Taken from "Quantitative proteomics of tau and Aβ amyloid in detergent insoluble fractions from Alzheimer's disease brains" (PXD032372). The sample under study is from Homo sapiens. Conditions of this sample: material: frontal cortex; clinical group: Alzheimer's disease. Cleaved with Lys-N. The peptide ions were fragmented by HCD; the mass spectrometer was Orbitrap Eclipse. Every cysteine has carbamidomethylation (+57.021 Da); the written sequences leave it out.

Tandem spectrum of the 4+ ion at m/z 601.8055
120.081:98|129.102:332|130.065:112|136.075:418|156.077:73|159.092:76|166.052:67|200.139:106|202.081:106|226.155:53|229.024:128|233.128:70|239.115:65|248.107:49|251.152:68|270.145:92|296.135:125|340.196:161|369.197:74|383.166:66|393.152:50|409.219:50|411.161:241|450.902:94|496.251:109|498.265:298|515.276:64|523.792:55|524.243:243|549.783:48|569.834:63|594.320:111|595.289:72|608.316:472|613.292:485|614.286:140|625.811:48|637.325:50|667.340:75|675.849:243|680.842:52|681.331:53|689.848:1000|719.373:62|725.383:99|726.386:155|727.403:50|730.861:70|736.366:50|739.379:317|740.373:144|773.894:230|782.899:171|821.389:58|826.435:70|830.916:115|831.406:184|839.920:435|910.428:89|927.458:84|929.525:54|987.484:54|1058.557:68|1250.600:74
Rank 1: KPYSSGGPRVWYVSNIDGTHIA (confidence 0.90)
PTMs: none | Molecular formula: C109H162N30O32 | Calculated mass: 2403.1971 Da | Explained intensity: 62% | Bond coverage: 10 of 21 | Protein match: Glucose-6-phosphate isomerase (GPI, P06744) | Precursor neutral mass: 2403.193 Da | Order taken from the database: K1-P2, Y3-V10, G18-T19, H20-A22
Explained peaks:
* 689.85 = b12++
* 613.29 = y6
* 608.32 = b11++
* 839.92 = b15++
* 136.08 = Y immonium
* 739.38 = b13++
* 498.27 = y5
* 411.16 = int(DGTH)
* 773.89 = b14-H2O++
* 831.41 = b15-NH3++
* 782.90 = b14++
* 340.20 = y3
* 726.39 = y7
* 296.14 = int(GTH)
* 830.92 = b15-H2O++
* 202.08 = int(SN)
* 910.43 = y9-NH3
* 927.46 = y9
* 159.09 = W immonium
* 595.29 = y11++
* 730.86 = b13-NH3++
* 239.12 = int(TH)
* 515.28 = b10++
* 226.16 = b2
* 681.33 = b12-NH3++
* 680.84 = b12-H2O++
* 409.22 = int(GTHI)